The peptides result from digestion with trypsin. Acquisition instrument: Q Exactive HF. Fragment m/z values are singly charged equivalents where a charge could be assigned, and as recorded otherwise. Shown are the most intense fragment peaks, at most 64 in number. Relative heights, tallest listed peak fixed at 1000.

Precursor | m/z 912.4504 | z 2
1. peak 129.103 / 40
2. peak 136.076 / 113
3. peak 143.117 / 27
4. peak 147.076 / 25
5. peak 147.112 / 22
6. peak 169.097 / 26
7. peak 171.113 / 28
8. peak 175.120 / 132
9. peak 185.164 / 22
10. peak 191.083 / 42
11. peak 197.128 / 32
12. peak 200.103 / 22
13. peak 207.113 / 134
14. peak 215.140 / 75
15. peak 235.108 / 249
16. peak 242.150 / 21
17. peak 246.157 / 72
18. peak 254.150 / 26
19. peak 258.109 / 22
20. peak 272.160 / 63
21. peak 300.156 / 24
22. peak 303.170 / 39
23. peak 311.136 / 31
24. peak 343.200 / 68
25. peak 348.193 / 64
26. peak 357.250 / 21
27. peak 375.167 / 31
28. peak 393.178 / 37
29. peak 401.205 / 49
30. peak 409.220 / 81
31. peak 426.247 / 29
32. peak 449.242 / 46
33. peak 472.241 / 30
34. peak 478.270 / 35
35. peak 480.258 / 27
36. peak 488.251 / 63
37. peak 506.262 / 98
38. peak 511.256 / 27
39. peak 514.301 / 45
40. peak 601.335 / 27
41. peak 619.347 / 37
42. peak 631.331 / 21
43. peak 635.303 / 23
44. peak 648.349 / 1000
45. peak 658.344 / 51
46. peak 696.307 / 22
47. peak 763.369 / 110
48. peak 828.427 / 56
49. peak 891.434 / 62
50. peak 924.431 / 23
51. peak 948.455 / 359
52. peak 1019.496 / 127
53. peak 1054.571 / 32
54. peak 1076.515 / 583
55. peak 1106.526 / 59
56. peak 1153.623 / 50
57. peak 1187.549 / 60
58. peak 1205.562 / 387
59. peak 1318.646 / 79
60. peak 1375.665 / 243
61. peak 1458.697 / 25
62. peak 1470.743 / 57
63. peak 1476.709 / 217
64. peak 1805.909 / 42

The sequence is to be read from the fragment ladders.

Precursor (2+) at m/z 912.4504: neutral mass 1822.886 Da.

y-ion series, C-terminus onward, starting at 19.018 (water plus a proton):
y1 175.120: +156.102 = R
y2 246.157: +71.037 = A
y3 409.220: +163.063 = Y
y4 480.258: +71.038 = A
y6 648.349: +168.091 = possibly A + P
y7 763.369: +115.020 = D
y8 891.434: +128.065 = Q
y9 948.455: +57.021 = G
y10 1019.496: +71.041 = A
y11 1076.515: +57.019 = G
y12 1205.562: +129.047 = E
y13 1318.646: +113.084 = L/I
y14 1375.665: +57.019 = G
y15 1476.709: +101.044 = T
Last y -> MH+ (whole peptide): 347.18 = a gap of unknown composition

b ions in order from the N-terminus, measured from a proton (1.007):
b2 235.108: +234.101 = possibly A + Y, or F + S, or H + P
b3 348.193: +113.085 = L/I
b4 449.242: +101.049 = T
b5 506.262: +57.020 = G
b6 619.347: +113.085 = L/I

Result: <gap 234.101>LTGLEGAGQD<gap 168.091>AYAR, incomplete where a mass is shown. Read L as L or I.

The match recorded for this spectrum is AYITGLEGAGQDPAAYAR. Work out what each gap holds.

- AY: calculated 234.100, observed 234.101
- PA: calculated 168.090, observed 168.091
Its calculated mass is 1822.885 Da, and the precursor gives 1822.886.

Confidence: 99%
Interpreted peaks:
  175.12 y1+
  246.16 y2+
  409.22 y3+
  480.26 y4+
  648.35 y6+
  763.37 y7+
  891.43 y8+
  948.46 y9+
  1019.50 y10+
  1076.52 y11+
  1205.56 y12+
  1318.65 y13+
  1375.67 y14+
  1476.71 y15+
  235.11 b2+
  348.19 b3+
  449.24 b4+
  506.26 b5+
  619.35 b6+
  1187.55 y12-H2O+
  1458.70 y15-H2O+
  488.25 b5-H2O+
  601.34 b6-H2O+
  207.11 a2+
  478.27 a5+
  143.12 int. GL-CO
  169.10 int. PA
  171.11 int. GL
  197.13 int. IT-H2O
  215.14 int. IT
  254.15 int. ITG-H2O
  258.11 int. EGA
  272.16 int. ITG
  300.16 int. GLE
  401.21 int. TGLE
  136.08 Imm-Y